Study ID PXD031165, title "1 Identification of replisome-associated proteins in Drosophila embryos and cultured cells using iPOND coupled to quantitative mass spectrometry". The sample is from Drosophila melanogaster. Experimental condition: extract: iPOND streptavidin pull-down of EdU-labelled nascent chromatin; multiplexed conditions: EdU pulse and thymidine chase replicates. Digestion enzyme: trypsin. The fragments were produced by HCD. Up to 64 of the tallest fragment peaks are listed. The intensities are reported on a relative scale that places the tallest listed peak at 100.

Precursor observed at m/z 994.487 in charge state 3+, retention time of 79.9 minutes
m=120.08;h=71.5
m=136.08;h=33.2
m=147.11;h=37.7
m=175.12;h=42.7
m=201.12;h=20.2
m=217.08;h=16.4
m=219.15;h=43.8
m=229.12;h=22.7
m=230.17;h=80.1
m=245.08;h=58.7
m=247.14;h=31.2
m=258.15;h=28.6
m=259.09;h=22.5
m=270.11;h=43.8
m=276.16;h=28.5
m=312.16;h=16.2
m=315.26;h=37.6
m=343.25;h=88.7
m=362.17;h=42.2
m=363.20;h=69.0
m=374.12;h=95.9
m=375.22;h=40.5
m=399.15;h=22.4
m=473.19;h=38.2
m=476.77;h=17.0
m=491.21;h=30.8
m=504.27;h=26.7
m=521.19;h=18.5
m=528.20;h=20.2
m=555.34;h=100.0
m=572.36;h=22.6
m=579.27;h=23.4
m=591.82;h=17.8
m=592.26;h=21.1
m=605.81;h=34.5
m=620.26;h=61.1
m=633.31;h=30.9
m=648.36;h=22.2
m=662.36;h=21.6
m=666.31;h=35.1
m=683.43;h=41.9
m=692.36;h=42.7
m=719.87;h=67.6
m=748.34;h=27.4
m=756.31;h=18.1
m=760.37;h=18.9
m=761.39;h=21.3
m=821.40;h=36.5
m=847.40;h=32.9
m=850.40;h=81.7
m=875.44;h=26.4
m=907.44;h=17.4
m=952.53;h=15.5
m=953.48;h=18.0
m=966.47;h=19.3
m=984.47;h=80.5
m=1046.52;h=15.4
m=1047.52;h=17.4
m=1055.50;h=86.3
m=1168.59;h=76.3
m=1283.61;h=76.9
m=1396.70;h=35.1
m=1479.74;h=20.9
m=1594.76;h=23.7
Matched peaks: 175.12: y1+; 363.20: y3+; 579.27: y5+; 692.36: y6+; 821.40: y7+; 984.47: y8+; 1055.50: y9+; 1168.59: y10+; 1283.61: y11+; 1396.70: y12+; 683.43: b4+; 952.53: b7+; 476.77: b7++; 605.81: b9++; 662.36: b10++; 719.87: b11++; 907.44: b14++; 633.31: y11-H2O++; 1479.74: y13-CH4SO+; 1594.76: y14-CH4SO+; 270.11: int. PGD; 374.12: int. DEE; 399.15: int. PGDE; 528.20: int. PGDEE; 136.08: immonium Y; 230.17: whole tag
Ranked matches:
#1 LPDK(tmt)PGDEELDM(ox)LDLAYELTDTSR: 99%
Mods: a TMT 6/10/11-plex tag on K4 and oxidation on M12
Formula: C125[13C]4H206N29[15N]O48S
Intensity explained: 47%
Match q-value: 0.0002
From protein: Adrenodoxin-like protein 2, mitochondrial (Fdx2, Q8SZA8)
Taxon: Drosophila melanogaster
Stretches of unproven order: L1-K4, P5-D7, T20-D21, T22-S23